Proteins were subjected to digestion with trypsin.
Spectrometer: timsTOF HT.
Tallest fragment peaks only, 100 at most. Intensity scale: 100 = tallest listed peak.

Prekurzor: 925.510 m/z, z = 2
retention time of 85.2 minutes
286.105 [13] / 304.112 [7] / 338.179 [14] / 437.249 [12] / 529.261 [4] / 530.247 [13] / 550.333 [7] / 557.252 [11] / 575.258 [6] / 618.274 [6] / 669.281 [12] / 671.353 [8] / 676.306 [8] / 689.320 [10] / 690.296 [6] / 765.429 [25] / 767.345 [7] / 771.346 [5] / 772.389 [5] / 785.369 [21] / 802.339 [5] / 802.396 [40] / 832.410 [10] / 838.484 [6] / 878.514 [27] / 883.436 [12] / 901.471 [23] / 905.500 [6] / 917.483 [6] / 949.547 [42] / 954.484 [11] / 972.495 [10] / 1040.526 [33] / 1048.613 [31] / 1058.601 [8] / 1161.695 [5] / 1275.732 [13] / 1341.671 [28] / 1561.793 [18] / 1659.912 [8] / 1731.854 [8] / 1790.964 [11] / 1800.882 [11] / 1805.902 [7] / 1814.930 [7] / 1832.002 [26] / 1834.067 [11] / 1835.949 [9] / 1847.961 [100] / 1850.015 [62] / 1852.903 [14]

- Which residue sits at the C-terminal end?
  R (arginine).

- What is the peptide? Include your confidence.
  SSELSANLVALNTIVYR
Conf.: confident, 99%
Other possibilities: n/a

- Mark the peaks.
  286.105: b(3)-H2O, 304.112: b(3), 338.179: y(2), 437.249: y(3), 550.333: y(4), 557.252: b(6)-H2O, 575.258: b(6), 689.320: b(7), 765.429: y(6), 785.369: b(8)-NH3, 802.396: b(8), 838.484: y(15)++, 878.514: y(7), 883.436: b(9)-H2O, 901.471: b(9), 949.547: y(8), 954.484: b(10)-H2O, 972.495: b(10), 1048.613: y(9), 1161.695: y(10), 1275.732: y(11)